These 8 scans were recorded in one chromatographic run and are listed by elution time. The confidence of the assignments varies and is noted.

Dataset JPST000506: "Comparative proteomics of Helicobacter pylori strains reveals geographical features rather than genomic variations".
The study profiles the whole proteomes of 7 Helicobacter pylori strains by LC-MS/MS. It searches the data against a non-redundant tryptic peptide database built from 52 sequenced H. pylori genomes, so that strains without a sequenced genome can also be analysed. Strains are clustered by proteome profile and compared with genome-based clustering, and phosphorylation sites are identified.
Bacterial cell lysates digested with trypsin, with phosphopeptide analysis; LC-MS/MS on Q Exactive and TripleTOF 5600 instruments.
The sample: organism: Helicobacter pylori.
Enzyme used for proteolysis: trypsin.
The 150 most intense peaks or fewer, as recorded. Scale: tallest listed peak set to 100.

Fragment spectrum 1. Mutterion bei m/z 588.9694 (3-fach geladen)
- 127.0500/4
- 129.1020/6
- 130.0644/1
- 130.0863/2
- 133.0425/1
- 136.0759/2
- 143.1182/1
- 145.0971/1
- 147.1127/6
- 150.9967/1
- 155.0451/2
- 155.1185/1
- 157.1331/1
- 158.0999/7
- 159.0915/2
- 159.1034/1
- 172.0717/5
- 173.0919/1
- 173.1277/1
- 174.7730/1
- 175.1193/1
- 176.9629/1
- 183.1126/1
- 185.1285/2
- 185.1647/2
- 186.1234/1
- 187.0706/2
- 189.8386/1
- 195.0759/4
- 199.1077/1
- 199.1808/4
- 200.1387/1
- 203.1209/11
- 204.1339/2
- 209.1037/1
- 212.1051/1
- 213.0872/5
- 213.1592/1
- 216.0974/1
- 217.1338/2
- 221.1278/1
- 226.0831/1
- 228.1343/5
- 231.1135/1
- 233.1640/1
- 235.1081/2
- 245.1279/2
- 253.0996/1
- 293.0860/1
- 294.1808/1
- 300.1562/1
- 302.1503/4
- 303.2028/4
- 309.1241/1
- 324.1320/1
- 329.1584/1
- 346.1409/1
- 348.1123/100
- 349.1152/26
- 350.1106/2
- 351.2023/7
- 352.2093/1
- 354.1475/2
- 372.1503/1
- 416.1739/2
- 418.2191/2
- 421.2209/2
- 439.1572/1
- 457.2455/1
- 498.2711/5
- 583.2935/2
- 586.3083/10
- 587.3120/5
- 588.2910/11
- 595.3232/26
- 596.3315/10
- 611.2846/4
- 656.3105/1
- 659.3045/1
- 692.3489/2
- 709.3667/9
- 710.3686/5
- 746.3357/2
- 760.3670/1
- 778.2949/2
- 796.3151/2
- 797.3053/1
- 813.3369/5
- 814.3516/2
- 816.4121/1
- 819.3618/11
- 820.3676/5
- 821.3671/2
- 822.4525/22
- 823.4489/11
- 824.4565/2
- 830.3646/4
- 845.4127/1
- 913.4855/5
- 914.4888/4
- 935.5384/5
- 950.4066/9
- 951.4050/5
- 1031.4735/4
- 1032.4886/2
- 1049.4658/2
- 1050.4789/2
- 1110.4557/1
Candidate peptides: {"GNSSQENLIINPFGFK": 0.99}
PTMs: none
Bonds covered: 9 of 15
Peak assignments: [(595.32, "y5"), (822.45, "y7"), (823.45, "y7 M+1"), (596.33, "y5 M+1"), (709.37, "y6"), (351.20, "y3"), (129.10, "y1-H2O"), (147.11, "y1"), (498.27, "y4"), (710.37, "y6 M+1"), (935.54, "y8"), (813.34, "b8-NH3"), (172.07, "b2"), (830.36, "b8"), (302.15, "internal PFG"), (824.46, "y7 M+2"), (130.09, "y1-NH3"), (155.05, "b2-NH3"), (814.35, "b8-NH3 M+1"), (583.29, "prec-NH3^3"), (372.15, "internal QEN"), (352.21, "y3 M+1"), (294.18, "y2")]

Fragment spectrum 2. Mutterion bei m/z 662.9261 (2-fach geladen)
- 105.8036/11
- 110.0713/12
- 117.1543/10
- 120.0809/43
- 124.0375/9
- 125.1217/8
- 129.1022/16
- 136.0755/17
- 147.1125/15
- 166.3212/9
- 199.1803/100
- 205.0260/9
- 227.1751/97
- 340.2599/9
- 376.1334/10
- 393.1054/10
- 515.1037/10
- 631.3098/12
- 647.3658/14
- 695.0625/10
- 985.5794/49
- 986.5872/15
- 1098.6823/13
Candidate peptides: {"IILPSVELSLIK": 0.90}
PTMs: none
Bonds covered: 3 of 11
Peak assignments: [(199.18, "a2"), (227.18, "b2"), (985.58, "y9"), (129.10, "y1-H2O"), (147.11, "y1"), (986.59, "y9 M+1"), (1098.68, "y10"), (340.26, "b3")]

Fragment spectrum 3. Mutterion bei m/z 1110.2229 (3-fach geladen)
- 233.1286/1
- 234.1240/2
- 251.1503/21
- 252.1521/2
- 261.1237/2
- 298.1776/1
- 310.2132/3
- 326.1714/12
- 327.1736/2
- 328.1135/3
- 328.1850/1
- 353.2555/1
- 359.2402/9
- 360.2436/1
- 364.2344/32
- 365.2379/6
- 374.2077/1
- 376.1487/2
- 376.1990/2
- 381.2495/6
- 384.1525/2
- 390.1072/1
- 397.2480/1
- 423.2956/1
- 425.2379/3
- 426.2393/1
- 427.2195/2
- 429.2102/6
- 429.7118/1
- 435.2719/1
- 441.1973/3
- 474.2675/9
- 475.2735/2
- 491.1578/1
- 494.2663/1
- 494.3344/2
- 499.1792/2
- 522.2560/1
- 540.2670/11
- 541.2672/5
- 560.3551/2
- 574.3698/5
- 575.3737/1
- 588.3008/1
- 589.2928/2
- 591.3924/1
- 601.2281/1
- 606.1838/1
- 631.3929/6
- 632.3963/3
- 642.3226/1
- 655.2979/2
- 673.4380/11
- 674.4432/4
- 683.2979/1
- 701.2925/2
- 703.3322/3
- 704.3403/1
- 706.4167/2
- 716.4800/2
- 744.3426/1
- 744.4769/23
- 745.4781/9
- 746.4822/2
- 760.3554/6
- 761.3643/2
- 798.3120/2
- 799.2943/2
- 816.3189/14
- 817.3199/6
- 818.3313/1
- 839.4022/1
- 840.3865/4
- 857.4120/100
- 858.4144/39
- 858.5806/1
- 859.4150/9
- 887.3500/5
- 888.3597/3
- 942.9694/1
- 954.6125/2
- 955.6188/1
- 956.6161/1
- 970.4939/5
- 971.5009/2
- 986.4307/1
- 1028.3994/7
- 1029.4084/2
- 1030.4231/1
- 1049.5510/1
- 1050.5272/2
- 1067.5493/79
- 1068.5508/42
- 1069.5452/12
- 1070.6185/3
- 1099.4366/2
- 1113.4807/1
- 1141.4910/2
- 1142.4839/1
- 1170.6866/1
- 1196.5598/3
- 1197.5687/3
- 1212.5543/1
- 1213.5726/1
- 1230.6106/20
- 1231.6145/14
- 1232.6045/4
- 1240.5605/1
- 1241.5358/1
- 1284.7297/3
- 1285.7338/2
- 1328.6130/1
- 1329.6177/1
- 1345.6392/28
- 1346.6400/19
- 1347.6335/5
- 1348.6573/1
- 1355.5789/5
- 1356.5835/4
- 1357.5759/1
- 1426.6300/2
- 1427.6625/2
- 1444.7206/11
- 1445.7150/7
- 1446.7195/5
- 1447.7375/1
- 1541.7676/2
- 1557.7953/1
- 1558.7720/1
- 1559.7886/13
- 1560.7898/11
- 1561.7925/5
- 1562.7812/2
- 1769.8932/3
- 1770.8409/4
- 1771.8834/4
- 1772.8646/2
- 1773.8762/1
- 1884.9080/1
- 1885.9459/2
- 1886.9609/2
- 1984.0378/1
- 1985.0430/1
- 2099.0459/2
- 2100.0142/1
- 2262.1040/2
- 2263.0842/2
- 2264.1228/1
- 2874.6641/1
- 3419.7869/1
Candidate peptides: {"LHIPIVAPLDTNC(cam)DPDLVDYPIPGNDDAIR": 0.99}
PTMs: carbamidomethylation on C13
Bonds covered: 20 of 29
Peak assignments: [(857.41, "y8"), (1067.55, "y10"), (1068.55, "y10 M+1"), (858.41, "y8 M+1"), (364.23, "b3"), (1345.64, "y12"), (744.48, "b7"), (251.15, "b2"), (1230.61, "y11"), (1346.64, "y12 M+1"), (1231.61, "y11 M+1"), (1559.79, "b14"), (1069.55, "y10 M+2"), (326.17, "internal PLD"), (540.27, "internal PDLVD"), (1560.79, "b14 M+1"), (673.44, "b6"), (359.24, "y3"), (745.48, "b7 M+1"), (859.42, "y8 M+2"), (474.27, "y4"), (760.36, "y7"), (365.24, "b3 M+1"), (381.25, "internal PIVA"), (429.21, "y8^2"), (1561.79, "b14 M+2"), (1347.63, "y12 M+2"), (574.37, "b5"), (970.49, "y9"), (541.27, "internal PLDTN"), (674.44, "b6 M+1"), (1771.88, "b16"), (1232.60, "y11 M+2"), (840.39, "y8-NH3"), (1284.73, "b12"), (310.21, "internal PIV"), (425.24, "internal PDLV"), (703.33, "y6"), (441.20, "internal DPDL"), (328.11, "internal DPD"), (1285.73, "b12 M+1"), (376.15, "internal DYP"), (252.15, "b2 M+1"), (261.12, "internal YP"), (499.18, "internal PGNDD"), (427.22, "internal PLDT"), (954.61, "b9"), (971.50, "y9 M+1"), (1772.86, "b16 M+1"), (2263.08, "b20 M+1"), (384.15, "internal PGND"), (1562.78, "b14 M+3"), (327.17, "internal PLD M+1"), (746.48, "b7 M+2"), (716.48, "a7"), (2262.10, "b20"), (475.27, "y4 M+1"), (761.36, "y7 M+1"), (2099.05, "b19"), (1050.53, "y10-NH3"), (589.29, "y5"), (701.29, "internal PLDTNC(cam)"), (1541.77, "b14-H2O"), (2264.12, "b20 M+2"), (955.62, "b9 M+1"), (1328.61, "y24^2"), (575.37, "b5 M+1"), (1557.80, "y14"), (1170.69, "b11"), (390.11, "internal NC(cam)D"), (423.30, "internal IPIV"), (374.21, "internal YPI"), (839.40, "y8-H2O"), (233.13, "internal YP-CO"), (491.16, "internal DTNC(cam)"), (360.24, "y3 M+1"), (429.71, "y8^2 M+1"), (1348.66, "y12 M+3"), (426.24, "internal PDLV M+1"), (328.19, "internal DLV"), (591.39, "internal PIVAPL"), (1773.88, "b16 M+2"), (704.34, "y6 M+1"), (956.62, "b9 M+2")]

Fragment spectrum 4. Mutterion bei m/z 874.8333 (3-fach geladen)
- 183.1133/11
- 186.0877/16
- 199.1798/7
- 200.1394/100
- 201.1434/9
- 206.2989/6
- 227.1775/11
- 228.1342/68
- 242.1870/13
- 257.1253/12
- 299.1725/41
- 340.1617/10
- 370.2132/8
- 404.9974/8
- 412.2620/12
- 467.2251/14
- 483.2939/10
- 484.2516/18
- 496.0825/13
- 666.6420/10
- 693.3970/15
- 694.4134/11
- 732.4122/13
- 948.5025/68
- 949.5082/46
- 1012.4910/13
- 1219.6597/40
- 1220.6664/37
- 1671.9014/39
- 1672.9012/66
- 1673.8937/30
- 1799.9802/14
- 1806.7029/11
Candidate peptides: {"NIANAILIKPNQIGTISETLETIR": 0.90}
PTMs: none
Bonds covered: 8 of 23
Peak assignments: [(200.14, "a2"), (228.13, "b2"), (948.50, "y8"), (1672.90, "y15 M+1"), (949.51, "y8 M+1"), (299.17, "b3"), (1219.66, "y11"), (1671.90, "y15"), (1220.67, "y11 M+1"), (1673.89, "y15 M+2"), (484.25, "b5"), (186.09, "internal AN"), (693.40, "b7-NH3"), (1799.98, "y16"), (467.23, "b5-NH3"), (242.19, "internal IK"), (732.41, "y6"), (412.26, "internal NAIL"), (257.13, "internal ANA"), (227.18, "internal IL"), (340.16, "internal PNQ"), (201.14, "a2 M+1"), (370.21, "internal IANA"), (199.18, "internal IL-CO")]

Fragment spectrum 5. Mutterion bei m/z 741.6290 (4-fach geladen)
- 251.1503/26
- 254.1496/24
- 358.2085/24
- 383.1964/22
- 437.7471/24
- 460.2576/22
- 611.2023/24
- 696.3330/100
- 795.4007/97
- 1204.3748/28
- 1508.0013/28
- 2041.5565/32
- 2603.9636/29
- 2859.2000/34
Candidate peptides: {"HIGATTDVPAGDIGVGEREIGYLFGQYK": 0.60}
Peak assignments: [(696.33, "b7"), (795.40, "b8"), (251.15, "b2"), (383.20, "internal DVPA")]

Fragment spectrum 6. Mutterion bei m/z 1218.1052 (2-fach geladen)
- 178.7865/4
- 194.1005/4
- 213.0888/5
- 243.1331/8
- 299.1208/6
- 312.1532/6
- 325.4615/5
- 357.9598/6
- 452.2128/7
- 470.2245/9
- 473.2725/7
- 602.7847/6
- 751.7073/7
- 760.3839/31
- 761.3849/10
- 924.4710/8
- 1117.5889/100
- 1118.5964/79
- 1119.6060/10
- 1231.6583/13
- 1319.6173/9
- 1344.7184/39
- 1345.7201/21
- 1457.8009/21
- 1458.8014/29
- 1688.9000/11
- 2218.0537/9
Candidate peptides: {"ELSSAMETEINLPFITADATGPK": 0.90}
PTMs: none
Bonds covered: 6 of 22
Peak assignments: [(1117.59, "y11"), (1118.60, "y11 M+1"), (1344.72, "y13"), (760.38, "y8"), (1458.80, "y14 M+1"), (1457.80, "y14"), (1345.72, "y13 M+1"), (761.38, "y8 M+1"), (1119.61, "y11 M+2"), (470.22, "b5-H2O"), (243.13, "b2"), (473.27, "y5"), (312.15, "b3-H2O")]

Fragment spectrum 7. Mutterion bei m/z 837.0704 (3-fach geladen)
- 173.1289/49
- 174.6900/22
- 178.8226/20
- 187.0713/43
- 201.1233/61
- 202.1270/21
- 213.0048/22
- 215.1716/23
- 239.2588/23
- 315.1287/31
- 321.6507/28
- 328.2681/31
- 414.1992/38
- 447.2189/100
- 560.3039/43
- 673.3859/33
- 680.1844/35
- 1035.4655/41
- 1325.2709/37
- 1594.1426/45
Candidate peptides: {"DAQVLIFDEATSALDNNTEESVK": 0.60}
Peak assignments: [(187.07, "b2"), (1035.47, "y9"), (414.20, "b4"), (315.13, "b3")]

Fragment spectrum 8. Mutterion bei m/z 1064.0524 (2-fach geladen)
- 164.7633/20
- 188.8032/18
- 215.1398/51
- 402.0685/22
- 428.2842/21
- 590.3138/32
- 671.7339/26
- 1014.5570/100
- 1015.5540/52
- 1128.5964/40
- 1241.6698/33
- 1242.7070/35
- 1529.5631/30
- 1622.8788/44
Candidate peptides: {"ELFDPNGILNPDVIITNDK": 0.45, "ELFDPNGLLNPDVIITNDK": 0.45}
Leucine and isoleucine cannot be told apart here.
Peak assignments for the first candidate: [(1014.56, "y9"), (1015.55, "y9 M+1"), (215.14, "a2"), (1622.88, "y15"), (1128.60, "y10"), (1241.67, "y11"), (590.31, "y5")]